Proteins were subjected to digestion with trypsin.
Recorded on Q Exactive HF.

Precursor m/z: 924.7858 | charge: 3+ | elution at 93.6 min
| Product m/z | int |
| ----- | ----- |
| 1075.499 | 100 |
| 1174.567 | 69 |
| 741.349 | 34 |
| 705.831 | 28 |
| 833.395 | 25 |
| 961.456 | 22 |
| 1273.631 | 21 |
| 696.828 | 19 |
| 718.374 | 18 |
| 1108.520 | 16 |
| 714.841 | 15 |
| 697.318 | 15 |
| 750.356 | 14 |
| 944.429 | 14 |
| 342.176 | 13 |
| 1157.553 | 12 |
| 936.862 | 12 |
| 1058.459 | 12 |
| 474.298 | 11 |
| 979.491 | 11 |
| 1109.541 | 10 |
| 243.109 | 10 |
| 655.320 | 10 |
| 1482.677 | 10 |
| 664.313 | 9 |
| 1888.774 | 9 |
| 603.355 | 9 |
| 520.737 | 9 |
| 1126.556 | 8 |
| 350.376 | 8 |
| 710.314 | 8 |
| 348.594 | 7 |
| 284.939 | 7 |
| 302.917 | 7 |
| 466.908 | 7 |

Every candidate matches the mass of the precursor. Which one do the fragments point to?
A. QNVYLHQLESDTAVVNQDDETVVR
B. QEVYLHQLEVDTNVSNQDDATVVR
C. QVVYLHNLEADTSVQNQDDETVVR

The answer is A.

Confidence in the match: very strong
Ions assigned: 243.109 b2; 342.176 b3; 474.298 y4; 603.355 y5; 655.320 b11-H2O++; 664.313 b11++; 705.831 b12-H2O++; 714.841 b12++; 718.374 y6; 741.349 b13-H2O++; 750.356 b13++; 833.395 y7; 944.429 y8-NH3; 961.456 y8; 979.491 b8-NH3; 1058.459 y9-NH3; 1075.499 y9; 1157.553 y10-NH3; 1174.567 y10; 1273.631 y11; 1482.677 b13-NH3